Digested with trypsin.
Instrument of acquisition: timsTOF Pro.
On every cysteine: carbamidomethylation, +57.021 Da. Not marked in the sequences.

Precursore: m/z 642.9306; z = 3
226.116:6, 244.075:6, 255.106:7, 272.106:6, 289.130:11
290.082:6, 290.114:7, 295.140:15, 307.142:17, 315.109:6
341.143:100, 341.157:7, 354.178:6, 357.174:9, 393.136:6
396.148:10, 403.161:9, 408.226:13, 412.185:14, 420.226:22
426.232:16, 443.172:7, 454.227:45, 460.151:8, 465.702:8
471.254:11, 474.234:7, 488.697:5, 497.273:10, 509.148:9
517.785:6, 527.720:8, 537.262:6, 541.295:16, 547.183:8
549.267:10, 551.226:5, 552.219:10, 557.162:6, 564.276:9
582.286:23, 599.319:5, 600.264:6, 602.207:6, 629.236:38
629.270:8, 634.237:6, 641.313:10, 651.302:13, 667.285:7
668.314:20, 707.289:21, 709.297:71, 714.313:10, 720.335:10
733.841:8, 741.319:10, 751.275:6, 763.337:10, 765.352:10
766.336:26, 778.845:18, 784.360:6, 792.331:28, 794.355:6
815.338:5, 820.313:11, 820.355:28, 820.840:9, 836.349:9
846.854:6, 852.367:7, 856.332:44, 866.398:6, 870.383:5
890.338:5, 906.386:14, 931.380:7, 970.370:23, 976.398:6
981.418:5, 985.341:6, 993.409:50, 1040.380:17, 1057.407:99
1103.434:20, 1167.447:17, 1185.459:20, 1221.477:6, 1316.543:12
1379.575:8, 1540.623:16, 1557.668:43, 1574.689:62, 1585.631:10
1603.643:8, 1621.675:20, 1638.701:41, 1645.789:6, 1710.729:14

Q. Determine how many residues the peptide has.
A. The peptide has 17 residues.

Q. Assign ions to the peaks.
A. [(226.116, "internal-APG"), (289.130, "y2-H2O+"), (290.114, "y2-NH3+"), (307.142, "y2+"), (341.143, "internal-PGAD"), (357.174, "internal-DLQ"), (403.161, "internal-CEL"), (420.226, "y3+"), (443.172, "b5+"), (454.227, "internal-PGADL"), (509.148, "internal-SNM[Oxidation]C"), (549.267, "y4+"), (582.286, "internal-PGADLQ"), (629.236, "b7+"), (707.289, "y11++"), (709.297, "y5+"), (792.331, "y6-CH4SO+"), (846.854, "y15-NH3++"), (852.367, "b9-H2O+"), (856.332, "y6+"), (870.383, "b9+"), (970.370, "y7+"), (993.409, "y8-CH4SO+"), (1040.380, "y8-NH3+"), (1057.407, "y8+"), (1167.447, "y9-H2O+"), (1185.459, "y9+"), (1574.689, "y14-CH4SO+"), (1603.643, "b15-NH3+"), (1621.675, "y14-NH3+"), (1638.701, "y14+")]

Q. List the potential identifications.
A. {"GCAPGADLQSNM[Oxidation]CELCK": "99%"}

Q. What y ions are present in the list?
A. y2, y3, y4, y5, y6, y7, y8, y9, y11 and y14.

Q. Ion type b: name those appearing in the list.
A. b5, b7 and b9.

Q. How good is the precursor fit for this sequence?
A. Referenced to the computed m/z of 642.9319, the error is -2.1 ppm.

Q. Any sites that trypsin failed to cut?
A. Missed cleavages: none.